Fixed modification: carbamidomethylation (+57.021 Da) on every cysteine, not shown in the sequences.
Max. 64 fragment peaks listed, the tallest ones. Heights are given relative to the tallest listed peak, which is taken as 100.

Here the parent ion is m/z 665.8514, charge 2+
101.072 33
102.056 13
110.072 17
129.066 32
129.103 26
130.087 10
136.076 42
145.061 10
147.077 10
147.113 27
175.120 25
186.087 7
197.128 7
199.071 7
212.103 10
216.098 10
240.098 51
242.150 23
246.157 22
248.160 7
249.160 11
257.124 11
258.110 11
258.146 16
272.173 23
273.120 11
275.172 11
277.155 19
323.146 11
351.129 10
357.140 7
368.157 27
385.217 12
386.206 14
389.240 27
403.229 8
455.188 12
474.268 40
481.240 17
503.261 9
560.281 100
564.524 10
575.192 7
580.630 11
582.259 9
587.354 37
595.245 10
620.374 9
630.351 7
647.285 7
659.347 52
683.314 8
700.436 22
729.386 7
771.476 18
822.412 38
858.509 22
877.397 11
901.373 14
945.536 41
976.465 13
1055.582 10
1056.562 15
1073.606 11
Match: EQQSSALLAQQK
Confidence: 99%
Molecular formula: C55H95N17O21; Mass error: -0.4 ppm; Explained intensity: 40%; Backbone bonds with an ion: 10 of 11; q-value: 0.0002; Organism: Trypanosoma brucei
Fragment assignments: immonium Q = 101.072 | a1 = 102.056 | y1-H2O = 129.103 | y1-NH3 = 130.087 | y1 = 147.113 | b2-H2O = 240.098 | b2 = 258.110 | y2-NH3 = 258.146 | y2 = 275.172 | b3-H2O = 368.157 | y3-NH3 = 386.206 | y3 = 403.229 | b4-H2O = 455.188 | y4 = 474.268 | y5 = 587.354 | y6 = 700.436 | y7 = 771.476 | y8 = 858.509 | y9 = 945.536 | y10-H2O = 1055.582 | y10-NH3 = 1056.562 | y10 = 1073.606

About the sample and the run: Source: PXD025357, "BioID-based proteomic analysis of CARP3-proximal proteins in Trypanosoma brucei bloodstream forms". The sample was taken from Trypanosoma brucei. The study asks which proteins lie close to the flagellar tip protein CARP3, which is needed for social motility and tsetse fly salivary gland colonization in Trypanosoma brucei. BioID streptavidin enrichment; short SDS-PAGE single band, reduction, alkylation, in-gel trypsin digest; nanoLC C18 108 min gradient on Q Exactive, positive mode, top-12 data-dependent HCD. The sample was digested using trypsin. Instrument = Q Exactive. Where isotope peaks gave a fragment's charge, it was converted to its singly charged m/z.